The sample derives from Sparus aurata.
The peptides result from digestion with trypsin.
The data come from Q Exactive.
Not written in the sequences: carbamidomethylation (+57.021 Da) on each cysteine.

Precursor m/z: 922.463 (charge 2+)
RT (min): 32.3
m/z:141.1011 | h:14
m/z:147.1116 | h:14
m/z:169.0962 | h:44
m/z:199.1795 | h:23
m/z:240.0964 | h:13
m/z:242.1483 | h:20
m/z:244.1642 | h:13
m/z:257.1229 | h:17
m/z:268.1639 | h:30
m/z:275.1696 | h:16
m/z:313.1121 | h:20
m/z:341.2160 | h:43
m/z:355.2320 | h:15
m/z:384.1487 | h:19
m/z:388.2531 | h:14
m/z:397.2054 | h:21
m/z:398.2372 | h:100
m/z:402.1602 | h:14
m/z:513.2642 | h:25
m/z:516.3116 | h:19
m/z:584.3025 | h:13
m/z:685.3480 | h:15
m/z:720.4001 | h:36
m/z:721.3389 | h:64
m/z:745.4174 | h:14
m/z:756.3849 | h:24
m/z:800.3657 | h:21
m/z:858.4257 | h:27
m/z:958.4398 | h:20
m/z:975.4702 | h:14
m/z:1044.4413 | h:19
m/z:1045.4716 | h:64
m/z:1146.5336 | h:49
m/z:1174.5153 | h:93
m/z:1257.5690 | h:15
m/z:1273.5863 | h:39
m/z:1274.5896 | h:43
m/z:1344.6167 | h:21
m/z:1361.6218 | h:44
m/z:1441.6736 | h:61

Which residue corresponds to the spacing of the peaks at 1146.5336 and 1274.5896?
The residue mass of glutamine (Q) is 128.0586, which matches the gap of 128.0560.

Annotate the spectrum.
147.1116,y1
275.1696,y2
388.2531,y3
516.3116,y4
745.4174,y6
975.4702,y8
1146.5336,y10
1274.5896,y11
1361.6218,y12
355.2320,b3
958.4398,y8-NH3
1257.5690,y11-NH3
800.3657,y14-H2O^2+
199.1795,a2

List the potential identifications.
ILQQSQGNDDTQQLQK
Confidence: 99%

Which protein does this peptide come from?
Nipped-B protein (NIPBL, A0A671VCF3), residues 1337 to 1352.

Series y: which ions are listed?
y1, y2, y3, y4, y6, y8, y10, y11 and y12.

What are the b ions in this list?
b3.